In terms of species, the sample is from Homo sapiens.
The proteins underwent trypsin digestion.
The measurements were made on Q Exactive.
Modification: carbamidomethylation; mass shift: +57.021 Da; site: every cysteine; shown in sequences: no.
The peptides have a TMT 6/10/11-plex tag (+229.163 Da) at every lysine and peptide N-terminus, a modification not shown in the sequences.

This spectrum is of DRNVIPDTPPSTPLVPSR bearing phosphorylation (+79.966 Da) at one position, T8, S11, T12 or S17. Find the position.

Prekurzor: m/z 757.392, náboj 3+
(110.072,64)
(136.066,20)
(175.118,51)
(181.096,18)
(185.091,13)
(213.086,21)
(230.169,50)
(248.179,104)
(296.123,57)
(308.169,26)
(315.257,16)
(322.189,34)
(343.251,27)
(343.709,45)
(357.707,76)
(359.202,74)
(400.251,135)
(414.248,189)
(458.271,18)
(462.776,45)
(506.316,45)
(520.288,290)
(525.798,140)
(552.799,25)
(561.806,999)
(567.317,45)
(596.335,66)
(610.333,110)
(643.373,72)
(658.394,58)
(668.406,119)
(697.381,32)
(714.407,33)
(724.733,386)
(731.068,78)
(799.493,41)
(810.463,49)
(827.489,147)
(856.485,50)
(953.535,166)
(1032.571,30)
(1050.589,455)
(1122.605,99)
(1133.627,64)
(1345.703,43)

With the modification on T8 there is a fit to y(10)^2+ at 525.798, y(9) at 953.535 and y(10) at 1050.589; with it on S11 there is not. Evidence: y(10)^2+ at 525.798, y(9) at 953.535 and y(10) at 1050.589. Fits T8. Does not fit T12. Compatible with y(10)^2+ at 525.798, y(9) at 953.535 and y(10) at 1050.589: T8. Not compatible: S17. Modified at T8: DRNVIPDT(ph)PPSTPLVPSR.

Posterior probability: 0.99
Peak assignments: 561.806 b(8)-H3PO4^2+, 1050.589 y(10), 724.733 precursor-H3PO4^3+, 520.288 b(7)^2+, 414.248 b(5)^2+, 953.535 y(9), 827.489 b(5), 525.798 y(10)^2+, 668.406 y(6), 610.333 b(9)-H3PO4^2+, 1122.605 b(8)-H3PO4, 357.707 b(4)^2+, 359.202 y(3), 1133.627 y(11)-H3PO4, 175.118 y(1), 856.485 y(8), 230.169 cleaved tag, 810.463 b(5)-NH3, 567.317 y(11)-H3PO4^2+, 462.776 b(6)^2+, 1345.703 y(13)-H3PO4, 799.493 a(5), 714.407 b(4), 697.381 b(4)-NH3, 1032.571 y(10)-H2O, 213.086 PD internal, 458.271 y(4), 185.091 PS internal